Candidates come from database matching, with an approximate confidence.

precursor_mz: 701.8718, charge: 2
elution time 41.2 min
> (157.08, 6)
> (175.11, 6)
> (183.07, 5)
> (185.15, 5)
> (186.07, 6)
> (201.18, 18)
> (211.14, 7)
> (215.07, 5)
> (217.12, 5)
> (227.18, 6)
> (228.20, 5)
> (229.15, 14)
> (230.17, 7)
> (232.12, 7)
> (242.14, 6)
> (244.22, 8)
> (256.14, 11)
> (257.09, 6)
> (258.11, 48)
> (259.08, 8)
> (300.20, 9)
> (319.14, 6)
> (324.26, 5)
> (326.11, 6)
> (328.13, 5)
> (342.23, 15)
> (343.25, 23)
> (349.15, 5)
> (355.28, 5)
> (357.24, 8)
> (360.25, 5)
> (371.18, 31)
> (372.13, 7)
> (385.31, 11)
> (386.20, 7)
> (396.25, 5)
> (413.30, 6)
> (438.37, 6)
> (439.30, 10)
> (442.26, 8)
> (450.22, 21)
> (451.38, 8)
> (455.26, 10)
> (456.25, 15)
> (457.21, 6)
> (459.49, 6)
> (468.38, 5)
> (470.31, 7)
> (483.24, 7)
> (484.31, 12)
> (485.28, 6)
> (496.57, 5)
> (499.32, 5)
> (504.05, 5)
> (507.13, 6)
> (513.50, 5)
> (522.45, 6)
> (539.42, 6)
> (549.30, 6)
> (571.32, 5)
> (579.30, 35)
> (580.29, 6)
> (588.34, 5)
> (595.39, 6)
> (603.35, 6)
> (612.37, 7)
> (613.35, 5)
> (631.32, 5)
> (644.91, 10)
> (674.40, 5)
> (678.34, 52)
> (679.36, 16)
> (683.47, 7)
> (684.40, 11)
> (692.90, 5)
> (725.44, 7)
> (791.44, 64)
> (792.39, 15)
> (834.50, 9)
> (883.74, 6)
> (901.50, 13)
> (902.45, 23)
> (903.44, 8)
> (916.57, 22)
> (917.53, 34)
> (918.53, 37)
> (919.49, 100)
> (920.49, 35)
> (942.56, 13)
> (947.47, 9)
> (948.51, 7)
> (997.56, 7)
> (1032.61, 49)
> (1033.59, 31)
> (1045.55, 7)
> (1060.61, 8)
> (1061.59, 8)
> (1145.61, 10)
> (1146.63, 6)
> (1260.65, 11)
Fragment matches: y1 +R (175.11); y2 +G (232.12); y3 +S (319.14); y4 +M (450.22); y5 +E (579.30); y6 +V (678.34); y7 +L (791.44); y7 2+ (396.25); y8 +Q (919.49); y9 +L (1032.61); y10 +L (1145.61); y11 +D (1260.65); b3 +AAD (258.11); b4 +L (371.18); b5 +L (484.31); b6 +Q (612.37); b7 +L (725.44); y1-H2O (157.08); y8-H2O (901.50); y8-NH3 (902.45); b6-NH3 (595.39); a4 (343.25); a5 (456.25); parent-H2O 2+ (692.90); b4 13C (372.13); y4 13C (451.38); y5 13C (580.29); y6 13C (679.36); y7 13C (792.39); y8-NH3 13C (903.44); y8 13C (920.49); y9 13C (1033.59); y10 13C (1146.63)
Candidates:
- AADLLQLVEMSGR (confidence 99%)
Modifications: none; Chemical formula: C59H103N17O20S; Calculated monoisotopic mass: 1401.7286 Da; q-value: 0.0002; Precursor neutral mass: 1401.729 Da; Stretches of unproven order: none

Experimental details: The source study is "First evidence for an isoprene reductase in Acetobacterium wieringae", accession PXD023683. Sample conditions: organism: enrichment culture (Acetobacterium wieringae and Comamonas sp.); material: cells; medium: H2/bicarbonate minimal medium; treatment: isoprene; time: 10 days. The digesting enzyme was trypsin. The spectra come from Orbitrap Fusion Lumos, and fragmentation was by HCD. The fragment scans are low resolution (about ±0.5 m/z).